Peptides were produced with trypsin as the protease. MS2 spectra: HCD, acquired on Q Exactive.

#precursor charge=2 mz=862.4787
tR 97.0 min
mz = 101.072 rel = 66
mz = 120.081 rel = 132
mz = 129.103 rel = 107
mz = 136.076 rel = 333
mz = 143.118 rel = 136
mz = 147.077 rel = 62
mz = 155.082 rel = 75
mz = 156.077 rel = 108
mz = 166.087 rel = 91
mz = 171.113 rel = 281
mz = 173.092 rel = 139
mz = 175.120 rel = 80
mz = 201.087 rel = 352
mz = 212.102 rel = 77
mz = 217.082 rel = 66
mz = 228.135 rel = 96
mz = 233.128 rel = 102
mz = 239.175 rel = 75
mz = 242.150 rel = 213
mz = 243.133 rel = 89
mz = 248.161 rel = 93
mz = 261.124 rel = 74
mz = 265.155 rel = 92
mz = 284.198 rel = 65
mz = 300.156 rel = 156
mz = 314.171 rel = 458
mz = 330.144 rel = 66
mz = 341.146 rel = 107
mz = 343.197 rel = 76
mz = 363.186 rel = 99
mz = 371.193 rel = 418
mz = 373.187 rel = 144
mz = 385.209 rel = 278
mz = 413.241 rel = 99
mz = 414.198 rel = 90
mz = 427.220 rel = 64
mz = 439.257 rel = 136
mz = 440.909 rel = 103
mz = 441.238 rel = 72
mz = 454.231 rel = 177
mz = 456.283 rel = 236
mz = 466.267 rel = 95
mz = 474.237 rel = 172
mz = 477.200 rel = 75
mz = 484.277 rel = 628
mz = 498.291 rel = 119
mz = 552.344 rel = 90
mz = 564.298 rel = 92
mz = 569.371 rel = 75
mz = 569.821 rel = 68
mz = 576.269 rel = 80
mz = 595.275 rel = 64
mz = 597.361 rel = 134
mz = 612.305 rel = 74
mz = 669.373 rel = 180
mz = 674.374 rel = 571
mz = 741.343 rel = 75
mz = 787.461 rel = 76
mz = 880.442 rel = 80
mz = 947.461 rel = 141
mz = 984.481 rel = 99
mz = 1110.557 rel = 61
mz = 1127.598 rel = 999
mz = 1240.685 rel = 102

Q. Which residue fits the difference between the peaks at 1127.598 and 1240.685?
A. A gap of 113.087 fits leucine or isoleucine (L/I), residue mass 113.084.

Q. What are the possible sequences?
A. AVAELIPNELPTIDTK (prob. 0.99)

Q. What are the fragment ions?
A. {"248.16": "y2+ +TK", "363.19": "y3+ +D", "674.37": "y6+ +PTI", "787.46": "y7+ +L", "1127.60": "y10+ +PNE", "564.30": "y10++", "1240.69": "y11+ +I", "171.11": "b2+ +AV", "242.15": "b3+ +A", "371.19": "b4+ +E", "484.28": "b5+ +L", "597.36": "b6+ +I", "129.10": "y1-H2O+", "466.27": "b5-H2O+", "143.12": "a2+", "343.20": "a4+", "456.28": "a5+", "569.37": "a6+", "173.09": "internal AE-CO", "201.09": "internal AE", "212.10": "internal PN", "217.08": "internal DT", "243.13": "internal EL", "300.16": "internal VAE", "314.17": "internal AEL", "341.15": "internal PNE", "413.24": "internal VAEL", "427.22": "internal PTID", "441.24": "internal ELPT", "454.23": "internal IPNE"}

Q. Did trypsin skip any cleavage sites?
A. No, none.

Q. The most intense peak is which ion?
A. The signal at m/z 1127.598 is annotated y10+: the last 10 residues (PNELPTIDTK), charge 1+.

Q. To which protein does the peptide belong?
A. Clathrin light chain (AXG93_3661s1410, A0A176VMV7), residues 240 to 255.

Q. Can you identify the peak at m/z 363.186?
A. m/z 363.186 represents y3+, namely the last 3 residues (DTK), charge 1+.